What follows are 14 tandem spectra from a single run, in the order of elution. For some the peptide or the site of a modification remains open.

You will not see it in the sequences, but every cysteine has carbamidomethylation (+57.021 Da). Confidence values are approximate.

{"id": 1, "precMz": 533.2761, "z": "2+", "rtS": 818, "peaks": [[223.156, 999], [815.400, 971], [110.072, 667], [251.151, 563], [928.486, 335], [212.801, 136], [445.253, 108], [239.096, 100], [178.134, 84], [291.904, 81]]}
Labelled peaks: y4 445.253, y8 815.400, y9 +I 928.486, b2 +HI 251.151, a2 223.156, immonium H 110.072
Leading candidate: HIGPTDAAQR
Certainty: 0.90
Theoretical neutral mass: 1064.5363 Da | Share of listed intensity explained: 90% | Cleavages seen: 3 of 9 | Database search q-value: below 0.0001

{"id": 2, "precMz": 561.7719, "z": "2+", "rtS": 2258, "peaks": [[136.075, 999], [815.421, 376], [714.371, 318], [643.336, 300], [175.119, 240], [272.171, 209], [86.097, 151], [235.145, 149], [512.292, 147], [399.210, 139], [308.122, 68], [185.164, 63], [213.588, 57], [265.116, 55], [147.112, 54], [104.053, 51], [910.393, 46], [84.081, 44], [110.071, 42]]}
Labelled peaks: y1 +R 175.119, y3 +SH 399.210, y4 +L 512.292, y5 +M 643.336, y6 +A 714.371, y7 +T 815.421, b3 +SGY 308.122, internal-YT 265.116, immonium L/I 86.097, immonium M 104.053, immonium H 110.071, immonium Y 136.075
Leading candidate: SGYTAMLSHR
Certainty: 0.99
Theoretical neutral mass: 1121.5288 Da | Share of listed intensity explained: 82% | Cleavages seen: 6 of 9 | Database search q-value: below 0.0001

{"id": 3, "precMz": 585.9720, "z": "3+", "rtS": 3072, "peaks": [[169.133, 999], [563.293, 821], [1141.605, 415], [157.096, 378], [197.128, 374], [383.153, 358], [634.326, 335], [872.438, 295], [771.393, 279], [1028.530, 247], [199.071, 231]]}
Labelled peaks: y4 563.293, y5 +A 634.326, y6 +H 771.393, y7 +T 872.438, y9 +GV 1028.530, y10 +L 1141.605, b2-H2O 199.071, internal-GV 157.096, internal-PV-CO 169.133, internal-PV 197.128
Leading candidate: ESTTPVLGVTHAPYQR
Certainty: 0.90
Theoretical neutral mass: 1754.8951 Da | Share of listed intensity explained: 92% | Cleavages seen: 6 of 15 | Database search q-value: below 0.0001

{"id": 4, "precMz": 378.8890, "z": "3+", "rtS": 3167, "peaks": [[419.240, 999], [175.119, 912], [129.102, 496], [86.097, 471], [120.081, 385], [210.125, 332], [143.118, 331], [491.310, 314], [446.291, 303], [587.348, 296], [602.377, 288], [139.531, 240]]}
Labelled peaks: y1 +R 175.119, y3 +PF 419.240, y3++ 210.125, b5 602.377, immonium L/I 86.097, immonium F 120.081
Leading candidate: LRGFKNPFR
Certainty: 0.90
Theoretical neutral mass: 1133.6458 Da | Share of listed intensity explained: 63% | Cleavages seen: 3 of 8 | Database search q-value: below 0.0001

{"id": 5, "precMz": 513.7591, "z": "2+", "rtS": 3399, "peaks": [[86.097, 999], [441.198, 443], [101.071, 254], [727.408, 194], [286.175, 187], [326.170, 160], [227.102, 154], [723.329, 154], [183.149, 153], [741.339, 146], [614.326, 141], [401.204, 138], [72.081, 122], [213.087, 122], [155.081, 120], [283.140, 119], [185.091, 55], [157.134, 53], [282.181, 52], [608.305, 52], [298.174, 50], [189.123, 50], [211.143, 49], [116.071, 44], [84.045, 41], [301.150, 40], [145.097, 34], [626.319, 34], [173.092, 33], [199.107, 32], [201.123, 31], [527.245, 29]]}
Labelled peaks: y2 +IG 189.123, y3 +P 286.175, y4 +D 401.204, b2 +AT 173.092, b3 +Q 301.150, b5 +PE 527.245, b6 +V 626.319, b7 +D 741.339, b2-H2O 155.081, b3-H2O 283.140, b6-H2O 608.305, b7-H2O 723.329, a2 145.097, internal-PI-CO 183.149, internal-DP-CO 185.091, internal-PE-CO 199.107, internal-PI 211.143, internal-DP 213.087, internal-PE 227.102, internal-PEV 326.170, internal-PEVD 441.198, immonium V 72.081, immonium E-H2O 84.045, immonium L/I 86.097, immonium Q 101.071
Leading candidate: ATQPEVDPIG
Certainty: 0.99
Theoretical neutral mass: 1025.5029 Da | Share of listed intensity explained: 87% | Cleavages seen: 6 of 9 | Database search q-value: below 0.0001

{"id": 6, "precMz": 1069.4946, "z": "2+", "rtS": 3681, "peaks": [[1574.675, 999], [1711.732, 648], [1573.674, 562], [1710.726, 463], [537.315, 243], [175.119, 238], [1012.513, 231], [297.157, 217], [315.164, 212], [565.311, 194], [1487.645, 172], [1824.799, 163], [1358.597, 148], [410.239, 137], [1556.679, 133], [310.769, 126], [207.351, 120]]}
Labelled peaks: y1 +R 175.119, y9 1012.513, y14 1573.674, y15 +H 1710.726, b4 315.164, b6 +LH 565.311, y14-NH3 1556.679, b4-H2O 297.157, b5-H2O 410.239, a6 537.315, y14 M+1 1574.675, y15 M+1 1711.732
Leading candidate: AAATLHSEDDDFGQAGTLYR
Certainty: 0.90
Theoretical neutral mass: 2136.9712 Da | Share of listed intensity explained: 85% | Cleavages seen: 5 of 19 | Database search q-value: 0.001

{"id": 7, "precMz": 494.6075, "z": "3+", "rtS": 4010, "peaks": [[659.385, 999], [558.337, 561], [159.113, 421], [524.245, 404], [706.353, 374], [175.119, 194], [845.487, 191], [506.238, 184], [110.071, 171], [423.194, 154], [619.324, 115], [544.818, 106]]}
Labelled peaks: y1 +R 175.119, y5 558.337, y6 +T 659.385, y8 +SV 845.487, b4 423.194, b5 +T 524.245, b5-H2O 506.238, b6-H2O 619.324, b7-H2O 706.353, immonium H 110.071
Leading candidate: HGLDTISVTGNVLR
Certainty: 0.90
Theoretical neutral mass: 1480.7998 Da | Share of listed intensity explained: 86% | Cleavages seen: 6 of 13 | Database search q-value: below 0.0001

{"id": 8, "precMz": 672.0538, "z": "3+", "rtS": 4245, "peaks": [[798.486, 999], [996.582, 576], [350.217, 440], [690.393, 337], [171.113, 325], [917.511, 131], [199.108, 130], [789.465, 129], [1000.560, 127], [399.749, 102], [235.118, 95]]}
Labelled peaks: y8 798.486, y8++ 399.749, y10 +PT 996.582, b3 +VLH 350.217, b7 690.393, b8 +V 789.465, b10 +AG 917.511, b11-H2O 1000.560, internal-AV 171.113, internal-PT 199.108, internal-HP 235.118
Leading candidate: VLHPTAAVAGTPTPSAIAAIR
Certainty: 0.90
Theoretical neutral mass: 2013.1371 Da | Share of listed intensity explained: 100% | Cleavages seen: 6 of 20 | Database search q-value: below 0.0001

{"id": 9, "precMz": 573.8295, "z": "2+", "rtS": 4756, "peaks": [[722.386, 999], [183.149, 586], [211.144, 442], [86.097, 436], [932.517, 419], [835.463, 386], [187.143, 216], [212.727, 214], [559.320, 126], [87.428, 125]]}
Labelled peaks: y5 559.320, y6 +Y 722.386, y7 +L 835.463, y8 +P 932.517, a2 187.143, internal-PL-CO 183.149, internal-PL 211.144, immonium L/I 86.097
Leading candidate: LTPLYELAAR
Certainty: 0.90
Theoretical neutral mass: 1145.6445 Da | Share of listed intensity explained: 91% | Cleavages seen: 4 of 9 | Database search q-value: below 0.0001

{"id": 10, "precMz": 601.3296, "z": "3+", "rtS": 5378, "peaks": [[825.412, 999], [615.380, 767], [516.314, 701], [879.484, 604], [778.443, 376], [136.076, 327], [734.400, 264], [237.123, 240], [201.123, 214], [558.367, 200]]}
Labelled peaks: y8 734.400, y11++ +VVV 516.314, y2-NH3 201.123, y17-H2O++ 778.443
Leading candidate: MPVGALDSVVVSGTTAVAK
Certainty: 0.60

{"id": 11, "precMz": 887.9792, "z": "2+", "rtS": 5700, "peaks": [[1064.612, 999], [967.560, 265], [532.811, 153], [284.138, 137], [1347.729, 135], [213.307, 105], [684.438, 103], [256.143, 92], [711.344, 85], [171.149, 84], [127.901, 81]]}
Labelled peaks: y6 684.438, y9 +PAD 967.560, y10 +P 1064.612, y10++ 532.811, y12 +PW 1347.729, b7 711.344, a2 171.149, internal-PW-CO 256.143, internal-PW 284.138
Leading candidate: VVGGDPWPPADTVPLVR
Certainty: 0.90
Theoretical neutral mass: 1773.9414 Da | Share of listed intensity explained: 92% | Cleavages seen: 4 of 16 | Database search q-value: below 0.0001

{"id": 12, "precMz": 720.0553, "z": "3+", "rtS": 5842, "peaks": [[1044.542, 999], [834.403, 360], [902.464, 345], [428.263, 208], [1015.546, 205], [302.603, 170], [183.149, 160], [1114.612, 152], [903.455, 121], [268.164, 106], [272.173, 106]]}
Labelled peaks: y2 +PR 272.173, y4 +GV 428.263, y8 834.403, y10 +PL 1044.542, b8 902.464, b9 +L 1015.546, b10 +V 1114.612, internal-PLG 268.164
Leading candidate: TDRDTTLVLVPLGYADGVPR
Certainty: 0.90
Theoretical neutral mass: 2157.1430 Da | Share of listed intensity explained: 85% | Cleavages seen: 6 of 19 | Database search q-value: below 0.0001

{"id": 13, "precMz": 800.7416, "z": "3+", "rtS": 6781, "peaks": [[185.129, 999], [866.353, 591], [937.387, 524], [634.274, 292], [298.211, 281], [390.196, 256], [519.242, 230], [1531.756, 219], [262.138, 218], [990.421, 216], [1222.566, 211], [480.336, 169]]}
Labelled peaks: y2 +DK 262.138, y4 +GA 390.196, y5 +E 519.242, y6 +D 634.274, y8 +TM 866.353, y9 +A 937.387, y12 +TLA 1222.566, y15 +PLV 1531.756, b2 +AI 185.129, b3 +L 298.211, y10-H2O 990.421
Leading candidate: AILAEYAHPLVTLAATMDEGADK
Certainty: 0.90
Theoretical neutral mass: 2399.2043 Da | Share of listed intensity explained: 96% | Cleavages seen: 10 of 22 | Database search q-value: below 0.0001

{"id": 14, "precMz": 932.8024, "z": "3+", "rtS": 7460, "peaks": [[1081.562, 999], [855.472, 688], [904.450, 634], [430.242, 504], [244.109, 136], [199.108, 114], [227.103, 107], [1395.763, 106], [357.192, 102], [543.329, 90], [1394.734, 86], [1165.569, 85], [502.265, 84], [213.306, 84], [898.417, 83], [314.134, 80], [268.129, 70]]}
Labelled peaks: y4 430.242, y5 +L 543.329, y8 +PSQ 855.472, y10 +PE 1081.562, b9 898.417, internal-PT 199.108, internal-PE 227.103, internal-DPT 314.134
Leading candidate: ADPTSPSEIVLLFDETPEPSQLPASR
Certainty: 0.60

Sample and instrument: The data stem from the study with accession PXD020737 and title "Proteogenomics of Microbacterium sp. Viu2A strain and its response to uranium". Material from Microbacterium sp. was analysed. The protein sample was treated with trypsin for digestion. The peptides were measured on Q Exactive HF.